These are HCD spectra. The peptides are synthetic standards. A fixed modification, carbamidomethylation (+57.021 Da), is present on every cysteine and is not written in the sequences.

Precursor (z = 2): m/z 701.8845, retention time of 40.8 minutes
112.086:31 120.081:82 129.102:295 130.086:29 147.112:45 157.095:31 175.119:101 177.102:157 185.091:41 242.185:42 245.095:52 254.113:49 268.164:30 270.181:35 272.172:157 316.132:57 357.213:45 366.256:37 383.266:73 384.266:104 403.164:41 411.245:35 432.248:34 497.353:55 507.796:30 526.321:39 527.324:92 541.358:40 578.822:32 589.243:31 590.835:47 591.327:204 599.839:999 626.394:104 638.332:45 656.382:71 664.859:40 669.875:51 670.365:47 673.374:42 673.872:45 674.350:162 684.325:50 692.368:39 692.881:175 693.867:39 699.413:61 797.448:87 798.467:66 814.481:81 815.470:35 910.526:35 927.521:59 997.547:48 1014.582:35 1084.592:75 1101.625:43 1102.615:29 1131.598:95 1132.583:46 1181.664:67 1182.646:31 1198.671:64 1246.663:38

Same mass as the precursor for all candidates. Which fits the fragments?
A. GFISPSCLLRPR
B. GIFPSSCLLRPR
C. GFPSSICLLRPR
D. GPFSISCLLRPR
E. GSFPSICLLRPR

Answer: C

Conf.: confident, 99%
Peak assignments:
- 599.839: y10++
- 591.327: y10-NH3++
- 692.881: parent-H2O++
- 177.102: a2+
- 272.172: y2+
- 175.119: y1+
- 1131.598: b10+
- 797.448: y6-NH3+
- 120.081: F immonium
- 814.481: y6+
- 1084.592: y9-NH3+
- 1198.671: y10+
- 590.835: y10-H2O++
- 673.872: y11++ iso1
- 1101.625: y9+
- 673.374: y11++
- 185.091: int PS
- 664.859: y11-NH3++
- 541.358: y4+
- 1014.582: y8+
- 411.245: y3-NH3+
- 910.526: y7-NH3+
- 112.086: R-NH3 immonium
- 157.095: int PS-CO
- 507.796: y8++